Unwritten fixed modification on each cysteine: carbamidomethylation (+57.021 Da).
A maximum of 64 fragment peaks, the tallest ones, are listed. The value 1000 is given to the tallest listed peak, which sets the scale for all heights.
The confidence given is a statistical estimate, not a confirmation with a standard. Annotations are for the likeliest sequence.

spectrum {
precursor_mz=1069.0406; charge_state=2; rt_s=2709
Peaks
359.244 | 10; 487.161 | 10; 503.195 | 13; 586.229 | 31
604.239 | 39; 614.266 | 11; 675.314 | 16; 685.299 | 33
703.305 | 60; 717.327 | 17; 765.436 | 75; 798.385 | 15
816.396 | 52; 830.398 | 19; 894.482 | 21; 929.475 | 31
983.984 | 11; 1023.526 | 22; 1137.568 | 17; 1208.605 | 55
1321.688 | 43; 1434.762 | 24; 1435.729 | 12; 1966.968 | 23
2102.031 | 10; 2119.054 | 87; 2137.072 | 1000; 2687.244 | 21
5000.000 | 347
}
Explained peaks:
y3	359.24
y7	765.44
y8	894.48
y9	1023.53
y10	1137.57
y11	1208.61
y12	1321.69
y13	1434.76
y18	1966.97
y18++	983.98
b5	503.20
b6	604.24
b7	703.31
b8	816.40
b9	929.48
b6-H2O	586.23
b7-H2O	685.30
b8-H2O	798.39
a7	675.31
precursor	2137.07
Peptide matches:
1) VAGCDTVILANEEPHTAAIR 0.99
Molecular formula: C90H149N27O31S
Explained intensity: 75%
Protein: 3'-5' exonuclease domain-containing protein (EDS130_LOCUS15402, A0A813UGV4)
Protein positions: 636-655
Measured neutral mass: 2136.067 Da
Order not shown by the fragments: V1-A2, G3-D5, P14-A17, A18-R20

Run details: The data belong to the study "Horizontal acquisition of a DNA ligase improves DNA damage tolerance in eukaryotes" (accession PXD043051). The sample comes from Adineta vaga. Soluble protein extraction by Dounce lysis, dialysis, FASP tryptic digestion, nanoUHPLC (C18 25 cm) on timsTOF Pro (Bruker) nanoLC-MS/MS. Experimental condition: material: whole animal soluble protein extract. The proteins underwent trypsin digestion. The instrument was timsTOF Pro.